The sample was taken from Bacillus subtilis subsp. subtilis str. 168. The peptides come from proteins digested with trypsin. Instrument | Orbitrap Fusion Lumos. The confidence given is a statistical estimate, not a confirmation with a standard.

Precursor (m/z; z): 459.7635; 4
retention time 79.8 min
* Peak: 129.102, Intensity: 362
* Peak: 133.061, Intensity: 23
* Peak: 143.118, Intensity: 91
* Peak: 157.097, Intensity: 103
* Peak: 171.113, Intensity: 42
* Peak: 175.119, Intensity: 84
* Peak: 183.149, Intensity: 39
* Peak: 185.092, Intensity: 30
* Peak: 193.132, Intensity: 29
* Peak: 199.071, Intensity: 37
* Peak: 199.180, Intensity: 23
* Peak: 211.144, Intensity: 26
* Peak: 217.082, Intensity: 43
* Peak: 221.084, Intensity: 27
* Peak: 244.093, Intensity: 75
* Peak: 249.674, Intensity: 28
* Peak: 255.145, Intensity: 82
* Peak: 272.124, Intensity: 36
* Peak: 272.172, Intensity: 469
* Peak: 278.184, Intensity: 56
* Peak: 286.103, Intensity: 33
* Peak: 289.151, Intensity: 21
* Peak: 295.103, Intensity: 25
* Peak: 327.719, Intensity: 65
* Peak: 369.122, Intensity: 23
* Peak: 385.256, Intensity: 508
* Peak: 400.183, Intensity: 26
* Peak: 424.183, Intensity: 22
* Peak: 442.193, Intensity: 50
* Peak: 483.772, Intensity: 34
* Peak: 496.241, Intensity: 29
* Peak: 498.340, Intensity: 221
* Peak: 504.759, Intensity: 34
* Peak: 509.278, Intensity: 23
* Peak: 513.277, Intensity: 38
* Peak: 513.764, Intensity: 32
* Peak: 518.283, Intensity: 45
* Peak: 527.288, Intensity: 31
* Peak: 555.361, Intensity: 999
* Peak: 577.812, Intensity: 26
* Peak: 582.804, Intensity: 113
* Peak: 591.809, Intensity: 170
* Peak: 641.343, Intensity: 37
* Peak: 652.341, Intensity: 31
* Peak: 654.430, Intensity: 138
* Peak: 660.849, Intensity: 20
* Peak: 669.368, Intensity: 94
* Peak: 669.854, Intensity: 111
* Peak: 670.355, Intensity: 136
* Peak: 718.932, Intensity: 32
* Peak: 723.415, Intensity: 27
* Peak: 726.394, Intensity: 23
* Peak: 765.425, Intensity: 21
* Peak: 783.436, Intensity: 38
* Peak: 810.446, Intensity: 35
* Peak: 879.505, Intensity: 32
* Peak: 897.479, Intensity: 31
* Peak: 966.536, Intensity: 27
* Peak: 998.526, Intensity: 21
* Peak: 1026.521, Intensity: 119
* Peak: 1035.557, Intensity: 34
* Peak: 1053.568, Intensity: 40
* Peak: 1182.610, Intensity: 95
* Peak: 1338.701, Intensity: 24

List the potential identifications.
#1 GVDQIRPLSSEVGLLPR (confidence 0.99)

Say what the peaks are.
129.102 [a2] | 143.118 [int. GL-CO] | 157.097 [b2] | 171.113 [int. GL] | 175.119 [y1] | 183.149 [int. PL-CO] | 193.132 [y3^2+] | 199.071 [int. SE-H2O] | 211.144 [int. PL] | 217.082 [int. SE] | 244.093 [int. DQ] | 249.674 [y4^2+] | 255.145 [y2-NH3] | 272.124 [b3] | 272.172 [y2] | 278.184 [y5^2+] | 327.719 [y6^2+] | 385.256 [y3] | 400.183 [b4] | 483.772 [b9^2+] | 496.241 [b5-NH3] | 498.340 [y4] | 513.277 [int. DQIR] | 518.283 [b10-H2O^2+] | 527.288 [b10^2+] | 555.361 [y5] | 582.804 [b11-H2O^2+] | 591.809 [b11^2+] | 641.343 [b12^2+] | 652.341 [b6-NH3] | 654.430 [y6] | 660.849 [b13-H2O^2+] | 669.368 [b6] | 669.854 [b13^2+] | 670.355 [b13^2+ 13C] | 718.932 [y13^2+] | 726.394 [b14^2+] | 879.505 [b8] | 966.536 [b9] | 1035.557 [b10-H2O] | 1053.568 [b10] | 1182.610 [b11] | 1338.701 [b13]

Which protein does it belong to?
Polyribonucleotide nucleotidyltransferase (pnp, P50849), residues 321 to 337.

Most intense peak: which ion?
At m/z 555.361: y5, corresponding to the last 5 residues (GLLPR), charge 1+.

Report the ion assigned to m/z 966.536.
Identity of m/z 966.536: b9 - the first 9 residues (GVDQIRPLS), charge 1+.

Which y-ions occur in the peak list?
y1, y2, y3, y4, y5, y6 and y13.